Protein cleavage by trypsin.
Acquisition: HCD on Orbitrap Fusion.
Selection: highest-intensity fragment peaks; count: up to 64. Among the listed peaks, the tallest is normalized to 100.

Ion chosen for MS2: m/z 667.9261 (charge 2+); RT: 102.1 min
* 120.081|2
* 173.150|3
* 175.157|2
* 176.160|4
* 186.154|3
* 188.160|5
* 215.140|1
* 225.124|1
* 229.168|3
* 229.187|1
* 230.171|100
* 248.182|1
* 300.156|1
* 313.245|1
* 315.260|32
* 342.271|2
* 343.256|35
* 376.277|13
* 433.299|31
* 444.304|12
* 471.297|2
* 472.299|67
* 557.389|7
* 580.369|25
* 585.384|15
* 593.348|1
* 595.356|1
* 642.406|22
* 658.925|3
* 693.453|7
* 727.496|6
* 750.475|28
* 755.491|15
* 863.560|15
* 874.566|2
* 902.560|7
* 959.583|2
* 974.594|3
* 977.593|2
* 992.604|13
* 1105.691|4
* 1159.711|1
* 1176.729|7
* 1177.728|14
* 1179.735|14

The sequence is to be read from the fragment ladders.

The precursor ion at m/z 667.9261 carries charge 2+, so its neutral mass is 1333.838 Da.

y series, reading in from the C-terminus, initial value water plus a proton (19.018):
y1 376.277: +357.259 = K(+229.16)
y2 433.299: +57.022 = G
y3 580.369: +147.070 = F
y4 693.453: +113.084 = L/I
y5 750.475: +57.022 = G
y6 863.560: +113.085 = L/I
y7 992.604: +129.044 = E
The gap from the last y ion to the whole peptide (MH+) is 342.24, which corresponds to L/I with the terminal +229.16

b ladder as read from the N-terminus, with a proton (1.007) as the base:
b1 343.256: +342.249 = L/I with the terminal +229.16
b2 472.299: +129.043 = E
b3 585.384: +113.085 = L/I
b4 642.406: +57.022 = G
b5 755.491: +113.085 = L/I
b6 902.560: +147.069 = F
b7 959.583: +57.023 = G
How far from the last b ion to MH+ minus water? 357.25 = K(+229.16)

Calculated mass 1333.838 Da; matched peptide [TMT6plex]-IEIGLFGK[TMT6plex]. Telling L from I takes more than these masses.

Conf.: confident, 99%
Identified fragments:
376.277: y1
433.299: y2
580.369: y3
693.453: y4
750.475: y5
863.560: y6
992.604: y7
343.256: b1
472.299: b2
585.384: b3
642.406: b4
755.491: b5
902.560: b6
959.583: b7
974.594: y7-H2O
315.260: a1
444.304: a2
557.389: a3
727.496: a5
874.566: a6
658.925: prec-H2O^2
300.156: EIG internal
120.081: imm(F)
230.171: whole tag